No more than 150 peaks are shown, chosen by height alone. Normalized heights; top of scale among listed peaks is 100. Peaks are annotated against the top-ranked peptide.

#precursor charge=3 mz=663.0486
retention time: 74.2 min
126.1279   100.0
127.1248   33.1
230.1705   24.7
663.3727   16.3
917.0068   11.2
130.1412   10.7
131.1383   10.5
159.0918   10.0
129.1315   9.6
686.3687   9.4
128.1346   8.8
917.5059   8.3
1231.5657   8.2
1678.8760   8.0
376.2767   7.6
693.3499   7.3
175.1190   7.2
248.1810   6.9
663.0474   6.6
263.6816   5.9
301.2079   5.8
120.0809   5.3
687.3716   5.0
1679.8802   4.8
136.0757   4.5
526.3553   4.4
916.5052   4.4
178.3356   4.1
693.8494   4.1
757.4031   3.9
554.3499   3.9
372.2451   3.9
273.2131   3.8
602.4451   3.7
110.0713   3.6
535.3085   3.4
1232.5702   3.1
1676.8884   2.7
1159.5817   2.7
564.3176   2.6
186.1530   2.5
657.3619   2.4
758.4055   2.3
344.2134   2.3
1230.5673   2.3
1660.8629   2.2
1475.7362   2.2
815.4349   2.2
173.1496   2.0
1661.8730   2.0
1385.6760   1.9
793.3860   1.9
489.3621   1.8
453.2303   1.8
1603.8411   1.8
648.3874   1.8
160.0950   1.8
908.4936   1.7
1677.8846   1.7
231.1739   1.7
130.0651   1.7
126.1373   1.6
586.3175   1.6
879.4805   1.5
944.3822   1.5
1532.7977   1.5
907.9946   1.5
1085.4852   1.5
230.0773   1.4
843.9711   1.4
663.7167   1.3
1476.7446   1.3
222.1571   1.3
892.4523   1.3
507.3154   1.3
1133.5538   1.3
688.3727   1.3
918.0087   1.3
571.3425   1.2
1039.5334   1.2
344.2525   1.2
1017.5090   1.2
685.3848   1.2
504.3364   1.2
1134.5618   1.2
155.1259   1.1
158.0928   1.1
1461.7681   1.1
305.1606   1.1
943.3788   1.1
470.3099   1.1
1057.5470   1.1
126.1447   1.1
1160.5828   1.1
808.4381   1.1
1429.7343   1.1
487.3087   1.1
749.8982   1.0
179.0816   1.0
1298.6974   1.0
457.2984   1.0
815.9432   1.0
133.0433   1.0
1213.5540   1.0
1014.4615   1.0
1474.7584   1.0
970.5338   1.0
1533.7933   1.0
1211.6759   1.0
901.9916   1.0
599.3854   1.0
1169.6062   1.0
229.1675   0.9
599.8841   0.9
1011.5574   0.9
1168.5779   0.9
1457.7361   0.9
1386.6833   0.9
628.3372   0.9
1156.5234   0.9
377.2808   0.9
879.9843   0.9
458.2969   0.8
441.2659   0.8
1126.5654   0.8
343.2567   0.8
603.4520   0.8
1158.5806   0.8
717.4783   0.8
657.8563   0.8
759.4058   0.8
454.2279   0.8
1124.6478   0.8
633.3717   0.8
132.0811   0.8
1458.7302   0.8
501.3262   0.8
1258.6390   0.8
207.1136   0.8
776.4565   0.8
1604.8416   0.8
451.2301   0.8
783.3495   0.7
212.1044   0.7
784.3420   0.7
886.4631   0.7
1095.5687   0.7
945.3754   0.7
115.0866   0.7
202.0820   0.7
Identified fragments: tag reporter = 126.1279, tag reporter = 127.1248, tag reporter = 128.1346, tag reporter = 129.1315, tag reporter = 130.1412, tag reporter = 131.1383, immonium Y = 136.0757, cleaved tag = 230.1705, cleaved tag isotope = 231.1739, a1 = 273.2131, b1 = 301.2079, a2 = 344.2525, b2 = 372.2451, y1 = 376.2767, y1 isotope = 377.2808, y2 = 489.3621, a3 = 507.3154, b3 = 535.3085, y3 = 602.4451, y3 isotope = 603.4520, b4 = 648.3874, prec-NH3^3+ = 657.3619, prec^3+ = 663.0474, b5 = 776.4565, y12^2+ = 808.4381, y13^2+ = 843.9711, y7 = 1011.5574, y8 = 1124.6478, y9 = 1211.6759, b11 = 1385.6760, b11 isotope = 1386.6833
Putative peptide: (tmt)-AAYLQSLNSADLLK(tmt) and a sodium ion in place of a proton (+21.982 Da), position not fixed by the fragments (confidence 0.90)
Measured neutral mass: 1986.124 Da

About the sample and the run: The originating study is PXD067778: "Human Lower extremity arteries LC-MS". Sample species: Homo sapiens. Sample details: material: lower extremity artery. Proteolysis: trypsin. The mass spectrometer used was TripleTOF 5600, with HCD as the fragmentation method.